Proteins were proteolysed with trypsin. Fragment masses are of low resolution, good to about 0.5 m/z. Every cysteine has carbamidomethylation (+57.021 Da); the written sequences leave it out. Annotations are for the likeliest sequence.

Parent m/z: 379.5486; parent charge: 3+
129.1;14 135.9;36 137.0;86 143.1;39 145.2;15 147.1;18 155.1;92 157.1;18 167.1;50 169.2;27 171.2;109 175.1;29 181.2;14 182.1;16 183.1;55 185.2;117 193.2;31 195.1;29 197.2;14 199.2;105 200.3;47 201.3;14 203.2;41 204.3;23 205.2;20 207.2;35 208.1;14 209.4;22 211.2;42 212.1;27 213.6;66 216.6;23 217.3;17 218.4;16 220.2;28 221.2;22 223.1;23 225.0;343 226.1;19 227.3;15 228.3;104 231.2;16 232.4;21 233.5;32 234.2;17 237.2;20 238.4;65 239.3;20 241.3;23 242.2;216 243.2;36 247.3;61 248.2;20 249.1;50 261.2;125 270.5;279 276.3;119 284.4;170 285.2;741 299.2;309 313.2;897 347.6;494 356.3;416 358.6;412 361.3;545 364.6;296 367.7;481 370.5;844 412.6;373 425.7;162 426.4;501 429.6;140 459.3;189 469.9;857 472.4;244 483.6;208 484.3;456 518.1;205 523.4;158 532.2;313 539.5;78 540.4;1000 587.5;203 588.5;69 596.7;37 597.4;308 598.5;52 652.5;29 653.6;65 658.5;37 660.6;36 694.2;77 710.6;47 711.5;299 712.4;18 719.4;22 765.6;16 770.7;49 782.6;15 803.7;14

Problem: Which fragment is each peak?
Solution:
- 155.1: y(1)
- 242.2: y(2)
- 313.2: y(3)
- 426.4: y(4)
- 540.4: y(5)
- 270.5: y(5)^2
- 653.6: y(6)
- 238.4: b(2)
- 484.3: b(4)
- 597.4: b(5)
- 299.2: b(5)^2
- 711.5: b(6)
- 356.3: b(6)^2
- 412.6: b(7)^2
- 220.2: b(2)-H2O
- 598.5: b(5) M+1
- 712.4: b(6) M+1

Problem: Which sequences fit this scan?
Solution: TK(+8)DMINIASK(+8)
Estimated probability: 99%
Also possible: none found

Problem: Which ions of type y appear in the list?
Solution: y1, y2, y3, y4, y5 and y6.

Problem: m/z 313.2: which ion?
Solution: m/z 313.2 is due to y(3), that is, the last 3 residues (ASK), charge 1+.

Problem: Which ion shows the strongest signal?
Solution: The peak at m/z 540.4 is assigned to y(5), which represents the last 5 residues (NIASK), charge 1+.

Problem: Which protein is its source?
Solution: Pyruvate carboxylase (pycA, A0A0H3JRU9), residues 554 to 563.